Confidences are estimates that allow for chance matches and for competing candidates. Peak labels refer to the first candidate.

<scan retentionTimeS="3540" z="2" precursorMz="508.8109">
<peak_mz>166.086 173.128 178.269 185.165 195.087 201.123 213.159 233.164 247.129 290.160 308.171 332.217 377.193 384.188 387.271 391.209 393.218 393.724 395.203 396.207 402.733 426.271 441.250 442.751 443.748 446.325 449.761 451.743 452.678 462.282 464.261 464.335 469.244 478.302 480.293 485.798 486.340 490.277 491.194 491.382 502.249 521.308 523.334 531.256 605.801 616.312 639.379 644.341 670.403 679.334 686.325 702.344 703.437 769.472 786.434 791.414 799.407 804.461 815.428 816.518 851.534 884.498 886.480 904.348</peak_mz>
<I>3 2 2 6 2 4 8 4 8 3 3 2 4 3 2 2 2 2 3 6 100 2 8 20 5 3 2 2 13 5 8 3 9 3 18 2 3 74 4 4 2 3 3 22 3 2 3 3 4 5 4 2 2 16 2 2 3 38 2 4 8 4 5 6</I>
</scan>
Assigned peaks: 166.086: y1, 185.165: a2, 213.159: b2, 393.724: y7-H2O 2+, 402.733: y7 2+, 426.271: b8 2+, 478.302: b5-H2O, 521.308: y4, 639.379: internal PSVLNK, 804.461: y7, 851.534: b8
Possible sequences:
1) VLPSVLNKF (90%)
Mods: none; Precursor mass error: +0.6 ppm; Intensity explained: 35%; Source protein: Mini-chromosome maintenance complex-binding protein (MCMBP, Q9BTE3); Location: 543-551; Protein's organism: Homo sapiens; Measured neutral mass: 1015.607 Da; Stretches of unproven order: V1-L2, P3-V5, L6-K8

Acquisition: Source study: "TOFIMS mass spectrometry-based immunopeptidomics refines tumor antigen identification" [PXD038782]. Source species: Homo sapiens. The study implements ion mobility timsTOF mass spectrometry for immunopeptidomics of HLA-presented peptides and compares it with orbitrap-based immunopeptidomics on benign and malignant primary samples of solid tissue and hematological origin. Benign tissue immunopeptidomes were used to build reference databases and to identify tumor antigens. Sample details: extract: HLA ligand immunoaffinity purification; method: Orbitrap Fusion Lumos DDA. Protease: none. Which fragmentation method? CID.